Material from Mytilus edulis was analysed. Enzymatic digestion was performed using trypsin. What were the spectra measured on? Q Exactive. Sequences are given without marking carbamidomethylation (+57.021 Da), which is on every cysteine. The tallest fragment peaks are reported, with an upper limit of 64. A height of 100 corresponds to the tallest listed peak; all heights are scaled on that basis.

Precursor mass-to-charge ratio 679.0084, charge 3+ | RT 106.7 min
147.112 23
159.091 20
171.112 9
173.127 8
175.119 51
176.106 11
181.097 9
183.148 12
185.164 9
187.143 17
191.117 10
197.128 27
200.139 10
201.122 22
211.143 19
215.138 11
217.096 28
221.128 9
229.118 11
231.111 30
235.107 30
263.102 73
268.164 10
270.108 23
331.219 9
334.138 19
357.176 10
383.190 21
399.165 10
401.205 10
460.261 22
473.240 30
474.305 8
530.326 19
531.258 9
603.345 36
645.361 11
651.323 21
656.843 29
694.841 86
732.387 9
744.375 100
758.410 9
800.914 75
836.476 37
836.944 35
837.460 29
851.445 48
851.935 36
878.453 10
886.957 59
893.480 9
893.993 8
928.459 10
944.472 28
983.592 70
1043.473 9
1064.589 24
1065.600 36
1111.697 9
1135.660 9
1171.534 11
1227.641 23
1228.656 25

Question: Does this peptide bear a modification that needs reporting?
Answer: None.

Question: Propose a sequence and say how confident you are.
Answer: FDATLVSLQDQLEDERR (confidence 99%)

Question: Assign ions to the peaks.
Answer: 744.375: y12^2, 694.841: y11^2, 800.914: y13^2, 263.102: b2, 886.957: y15^2, 175.119: y1, 851.445: y14^2, 473.240: y7^2, 235.107: a2, 944.472: y16^2, 197.128: TL-H2O internal, 201.122: SL internal, 460.261: y3, 651.323: y10^2, 334.138: b3, 187.143: TL-CO internal, 1171.534: y9-NH3, 215.138: TL internal, 401.205: DATL internal, 357.176: LQD internal, 878.453: y15-NH3^2, 1043.473: y8-NH3, 331.219: y2, 173.127: SL-CO internal

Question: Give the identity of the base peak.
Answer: Ion: y12^2. m/z: 744.375. Corresponds to the last 12 residues (VSLQDQLEDERR), charge 2+.

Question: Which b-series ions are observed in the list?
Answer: b2 and b3.

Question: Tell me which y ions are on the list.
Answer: y1, y2, y3, y7, y10, y11, y12, y13, y14, y15 and y16.